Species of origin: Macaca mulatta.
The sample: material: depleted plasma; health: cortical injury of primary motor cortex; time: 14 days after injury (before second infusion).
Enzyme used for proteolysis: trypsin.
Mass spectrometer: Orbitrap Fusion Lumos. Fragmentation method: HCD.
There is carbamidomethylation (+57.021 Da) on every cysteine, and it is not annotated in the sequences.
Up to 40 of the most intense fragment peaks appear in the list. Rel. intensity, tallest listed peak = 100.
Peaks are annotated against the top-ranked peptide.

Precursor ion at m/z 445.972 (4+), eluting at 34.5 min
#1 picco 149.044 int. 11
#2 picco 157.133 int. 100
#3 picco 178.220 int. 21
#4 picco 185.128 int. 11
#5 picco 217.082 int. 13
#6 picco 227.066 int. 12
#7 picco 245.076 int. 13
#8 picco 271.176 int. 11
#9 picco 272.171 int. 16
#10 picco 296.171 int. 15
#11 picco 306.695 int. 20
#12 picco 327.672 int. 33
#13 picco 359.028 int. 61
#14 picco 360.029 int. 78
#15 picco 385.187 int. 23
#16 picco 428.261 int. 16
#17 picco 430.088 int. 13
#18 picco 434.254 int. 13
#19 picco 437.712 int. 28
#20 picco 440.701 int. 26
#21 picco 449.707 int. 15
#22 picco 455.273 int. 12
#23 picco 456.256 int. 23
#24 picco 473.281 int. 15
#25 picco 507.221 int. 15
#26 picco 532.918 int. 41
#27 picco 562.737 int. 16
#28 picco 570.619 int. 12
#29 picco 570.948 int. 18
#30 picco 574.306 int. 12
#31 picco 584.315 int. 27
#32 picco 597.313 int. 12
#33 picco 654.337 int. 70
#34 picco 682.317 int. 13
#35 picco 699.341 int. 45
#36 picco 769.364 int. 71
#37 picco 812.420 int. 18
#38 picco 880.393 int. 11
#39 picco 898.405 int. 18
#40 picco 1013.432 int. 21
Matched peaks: 434.254 (y3); 597.313 (y4); 654.337 (y5); 327.672 (y5^2); 769.364 (y6); 385.187 (y6^2); 898.405 (y7); 449.707 (y7^2); 1013.432 (y8); 507.221 (y8^2); 532.918 (y13^3); 185.128 (b2); 880.393 (y7-18); 440.701 (y7-18^2); 562.737 (y9-17^2); 157.133 (a2); 217.082 (int(DE-28)); 227.066 (int(DE-18)); 245.076 (int(DE)); 455.273 (int(RGLQ)); 456.256 (int(LERG))
Best match: ALERGLQDEDGYRMK
Match confidence: firm
Other possibilities: none close
Mods: none | Monoisotopic mass: 1779.8574 Da | Intensity explained: 56% | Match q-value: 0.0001 | Neutral mass: 1779.859 Da | Residues the ladder does not order: A1-L2, E3-Q7, R13-K15